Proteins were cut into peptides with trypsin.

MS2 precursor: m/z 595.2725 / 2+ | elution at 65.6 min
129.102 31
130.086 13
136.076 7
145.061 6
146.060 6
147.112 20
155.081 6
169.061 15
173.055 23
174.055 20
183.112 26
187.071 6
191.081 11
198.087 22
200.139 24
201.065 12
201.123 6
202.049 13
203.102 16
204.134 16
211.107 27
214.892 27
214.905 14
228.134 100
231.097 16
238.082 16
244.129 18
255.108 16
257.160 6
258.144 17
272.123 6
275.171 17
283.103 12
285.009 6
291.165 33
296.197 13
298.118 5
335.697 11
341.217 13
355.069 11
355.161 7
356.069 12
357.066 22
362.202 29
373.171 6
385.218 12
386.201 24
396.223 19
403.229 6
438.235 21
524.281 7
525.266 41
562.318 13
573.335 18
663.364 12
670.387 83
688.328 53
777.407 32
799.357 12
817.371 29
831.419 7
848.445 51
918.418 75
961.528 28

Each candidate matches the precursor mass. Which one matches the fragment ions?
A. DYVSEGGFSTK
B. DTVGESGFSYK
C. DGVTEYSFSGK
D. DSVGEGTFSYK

DGVTEYSFSGK, option C.

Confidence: 0.99
Peak assignments:
129.102 y1-H2O
130.086 y1-NH3
136.076 Y immonium
145.061 a2
147.112 y1
173.055 b2
204.134 y2
244.129 a3
258.144 int(GVT)
272.123 b3
291.165 y3
355.161 b4-H2O
373.171 b4
438.235 y4
525.266 y5
688.328 y6
799.357 y7-H2O
817.371 y7
918.418 y8